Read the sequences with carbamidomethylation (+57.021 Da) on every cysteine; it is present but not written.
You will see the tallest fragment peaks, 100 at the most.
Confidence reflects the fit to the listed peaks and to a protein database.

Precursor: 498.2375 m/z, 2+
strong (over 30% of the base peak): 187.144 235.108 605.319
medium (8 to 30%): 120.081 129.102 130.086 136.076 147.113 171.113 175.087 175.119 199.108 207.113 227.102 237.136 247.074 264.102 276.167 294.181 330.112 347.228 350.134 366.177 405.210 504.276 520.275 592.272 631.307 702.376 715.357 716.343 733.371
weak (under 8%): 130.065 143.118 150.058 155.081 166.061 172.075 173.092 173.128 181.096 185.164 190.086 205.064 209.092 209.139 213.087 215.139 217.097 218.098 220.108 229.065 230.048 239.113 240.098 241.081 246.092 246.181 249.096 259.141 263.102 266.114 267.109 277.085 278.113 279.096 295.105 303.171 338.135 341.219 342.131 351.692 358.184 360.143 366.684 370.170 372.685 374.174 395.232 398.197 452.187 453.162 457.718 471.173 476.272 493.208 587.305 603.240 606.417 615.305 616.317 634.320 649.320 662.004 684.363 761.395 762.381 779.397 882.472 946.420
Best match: DFQEETVK, probability 99%
Mods: none
Molecular formula: C43H66N10O17
Monoisotopic mass: 994.4607 Da
Precursor mass error: -0.3 ppm
Matched intensity: 28%
Bonds covered: 5 of 7
Protein: La-related protein 1 (LARP1, Q6PKG0)
Location: 973-980
Peak assignments: 147.113: y(1), 246.181: y(2), 347.228: y(3), 476.272: y(4), 733.371: y(6), 263.102: b(2), 129.102: y(1)-18, 130.086: y(1)-17, 587.305: y(5)-18, 715.357: y(6)-18, 716.343: y(6)-17, 358.184: y(6)-18^2+, 235.108: a(2), 120.081: imm F
Probably mixed in: VHEPEPTPTVETR (3+), giving 175.119: y(1), 237.136: b(2), 276.167: y(2), 366.177: b(3), 405.210: y(3), 504.276: y(4), 592.272: b(5), 702.376: y(6)

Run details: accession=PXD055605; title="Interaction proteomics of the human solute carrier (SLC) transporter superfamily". This sample is of Homo sapiens origin. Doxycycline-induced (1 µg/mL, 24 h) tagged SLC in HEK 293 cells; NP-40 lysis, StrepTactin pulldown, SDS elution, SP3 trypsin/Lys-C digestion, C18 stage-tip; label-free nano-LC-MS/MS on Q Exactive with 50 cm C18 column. The sample was digested using trypsin. Run on Q Exactive, fragmented with HCD.